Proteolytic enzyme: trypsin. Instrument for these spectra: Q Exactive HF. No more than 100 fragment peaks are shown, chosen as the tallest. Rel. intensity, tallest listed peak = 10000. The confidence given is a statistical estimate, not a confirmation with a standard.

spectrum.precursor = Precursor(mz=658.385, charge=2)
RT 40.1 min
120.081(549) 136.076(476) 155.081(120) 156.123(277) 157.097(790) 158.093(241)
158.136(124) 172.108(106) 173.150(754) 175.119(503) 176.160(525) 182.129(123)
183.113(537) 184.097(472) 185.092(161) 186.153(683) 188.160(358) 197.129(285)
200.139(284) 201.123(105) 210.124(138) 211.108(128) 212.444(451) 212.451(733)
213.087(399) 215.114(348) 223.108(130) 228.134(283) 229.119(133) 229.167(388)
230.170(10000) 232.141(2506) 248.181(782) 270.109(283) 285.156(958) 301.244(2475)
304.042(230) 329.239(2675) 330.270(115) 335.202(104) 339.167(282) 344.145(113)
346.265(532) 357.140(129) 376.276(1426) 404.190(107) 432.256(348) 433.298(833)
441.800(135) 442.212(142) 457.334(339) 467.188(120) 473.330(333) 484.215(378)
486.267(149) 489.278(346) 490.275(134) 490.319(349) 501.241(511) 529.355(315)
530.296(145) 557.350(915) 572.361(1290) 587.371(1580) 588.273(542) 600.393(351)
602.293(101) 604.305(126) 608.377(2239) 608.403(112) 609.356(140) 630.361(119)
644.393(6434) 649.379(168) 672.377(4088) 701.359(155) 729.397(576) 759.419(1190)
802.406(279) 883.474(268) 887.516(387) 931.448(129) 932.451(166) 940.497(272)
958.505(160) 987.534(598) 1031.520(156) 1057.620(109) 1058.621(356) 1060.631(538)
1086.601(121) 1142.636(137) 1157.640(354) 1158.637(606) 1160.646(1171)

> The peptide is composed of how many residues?
The peptide is 8 residues long.

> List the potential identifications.
[TMT6plex]-VK[Succinyl]DGPGGK[TMT6plex]
P(correct): 0.90

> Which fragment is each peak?
230.170 is tag ion | 270.109 is internal DGP | 301.244 is a1 | 329.239 is b1 | 376.276 is y1 | 433.298 is y2 | 490.319 is y3 | 529.355 is a2 | 557.350 is b2 | 587.371 is y4 | 644.393 is y5 | 649.379 is precursor-H2O^2+ | 672.377 is b3 | 729.397 is b4 | 759.419 is y6 | 883.474 is b6 | 940.497 is b7 | 987.534 is y7

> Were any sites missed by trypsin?
It has none.